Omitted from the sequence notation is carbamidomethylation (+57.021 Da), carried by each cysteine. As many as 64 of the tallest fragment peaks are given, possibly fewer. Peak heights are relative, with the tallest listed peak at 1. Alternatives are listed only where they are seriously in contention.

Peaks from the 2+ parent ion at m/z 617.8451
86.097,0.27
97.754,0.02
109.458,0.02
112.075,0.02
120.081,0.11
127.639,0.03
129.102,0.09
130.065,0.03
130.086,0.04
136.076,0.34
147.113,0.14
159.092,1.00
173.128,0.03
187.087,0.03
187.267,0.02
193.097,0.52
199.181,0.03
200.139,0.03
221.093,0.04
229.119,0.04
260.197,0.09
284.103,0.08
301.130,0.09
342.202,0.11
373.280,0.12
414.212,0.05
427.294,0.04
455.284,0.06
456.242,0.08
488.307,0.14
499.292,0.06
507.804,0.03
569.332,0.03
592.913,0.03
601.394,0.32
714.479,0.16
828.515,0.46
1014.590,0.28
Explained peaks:
m/z 86.097: imm L/I
m/z 129.102: y1-H2O
m/z 130.086: y1-NH3
m/z 136.076: imm Y
m/z 147.113: y1
m/z 159.092: imm W
m/z 193.097: a2
m/z 221.093: b2
m/z 229.119: int ID
m/z 260.197: y2
m/z 301.130: int WN
m/z 342.202: int IID
m/z 373.280: y3
m/z 414.212: int WNI
m/z 455.284: int IIDL
m/z 456.242: int NIID
m/z 488.307: y4
m/z 499.292: y8-NH3++
m/z 507.804: y8++
m/z 601.394: y5
m/z 714.479: y6
m/z 828.515: y7
m/z 1014.590: y8
Top hit: GYWNIIDLLK - 99%
Cleavages seen: 8 of 9
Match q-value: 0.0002

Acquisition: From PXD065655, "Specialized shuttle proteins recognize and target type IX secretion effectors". Sample from Flavobacterium johnsoniae. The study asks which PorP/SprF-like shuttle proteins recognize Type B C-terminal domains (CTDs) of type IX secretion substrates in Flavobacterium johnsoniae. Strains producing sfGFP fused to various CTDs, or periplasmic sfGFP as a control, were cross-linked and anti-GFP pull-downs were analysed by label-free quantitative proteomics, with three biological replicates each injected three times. Recorded for this sample: strain: CJ1827 (streptomycin-resistant derivative of ATCC 17061); material: cell lysate; medium: Casitone Yeast Extract (CYE); extract: anti-GFP co-immunoprecipitation after DSSO cross-linking. Peptides were produced with trypsin as the protease. Acquisition was done on Q Exactive Plus. Where isotope peaks gave a fragment's charge, it was converted to its singly charged m/z.